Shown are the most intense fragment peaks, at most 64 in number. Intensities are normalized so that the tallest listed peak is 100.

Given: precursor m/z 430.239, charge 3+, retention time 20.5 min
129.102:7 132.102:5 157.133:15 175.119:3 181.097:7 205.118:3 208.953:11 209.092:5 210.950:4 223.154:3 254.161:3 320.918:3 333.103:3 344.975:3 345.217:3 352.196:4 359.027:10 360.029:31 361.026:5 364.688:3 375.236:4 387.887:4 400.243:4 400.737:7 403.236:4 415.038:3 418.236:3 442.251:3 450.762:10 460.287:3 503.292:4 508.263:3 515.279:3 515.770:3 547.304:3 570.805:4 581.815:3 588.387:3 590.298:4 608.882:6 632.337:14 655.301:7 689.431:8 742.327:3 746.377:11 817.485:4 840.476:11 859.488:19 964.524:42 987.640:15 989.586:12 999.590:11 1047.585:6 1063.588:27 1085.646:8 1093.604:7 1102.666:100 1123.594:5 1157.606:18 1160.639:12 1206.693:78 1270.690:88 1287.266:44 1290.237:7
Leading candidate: QPVM(ox)QTKRTAL
Reliability: very high
Molecular formula: C54H97N17O17S
Bond coverage: 8 of 10
Taxon: Homo sapiens
Precursor neutral mass: 1287.695 Da
Order taken from the database: R8-A10
Labelled peaks:
mz,ion
132.102,y(1)
460.287,y(4)
588.387,y(5)
689.431,y(6)
345.217,y(6)²⁺
817.485,y(7)
964.524,y(8)
1063.588,y(9)
1160.639,y(10)
1157.606,b(10)
400.243,y(7)-H2O²⁺
400.737,y(7)-NH3²⁺
999.590,y(9)-CH4SO
209.092,b(2)-NH3
1093.604,b(10)-CH4SO

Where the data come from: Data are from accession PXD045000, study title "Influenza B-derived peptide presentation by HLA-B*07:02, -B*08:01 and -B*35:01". The sample was sourced from Homo sapiens. Sample conditions: strain: C1R.B*07:02; material: B-lymphoblastoid cells; genotype: transfected with HLA-B*07:02; treatment: uninfected; extract: HLA class I peptides immunopurified with W6/32 antibody; fraction: pool 1. Prep note: protease digestion skipped. Mass spectrometer: Q Exactive.